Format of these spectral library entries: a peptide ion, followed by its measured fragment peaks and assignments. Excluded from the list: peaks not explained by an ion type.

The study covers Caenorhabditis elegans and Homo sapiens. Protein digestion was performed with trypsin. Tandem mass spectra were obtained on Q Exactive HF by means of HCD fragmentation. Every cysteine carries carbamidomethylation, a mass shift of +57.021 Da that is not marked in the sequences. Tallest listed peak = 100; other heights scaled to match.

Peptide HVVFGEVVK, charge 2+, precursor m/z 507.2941
147.113 [100] <y1>, 72.082 [75] <immonium V>, 129.103 [74] <y1-H2O>, 246.182 [63] <y2>, 110.072 [63] <immonium H>
130.087 [47] <y1-NH3>, 84.081 [46] <immonium K-NH3>, 120.081 [44] <immonium F>, 209.141 [41] <a2>, 84.045 [29] <immonium E-H2O>
237.135 [27] <b2>, 102.056 [26] <immonium E>, 669.337 [13] <b6>, 777.459 [10] <y7>
Certainty: 0.98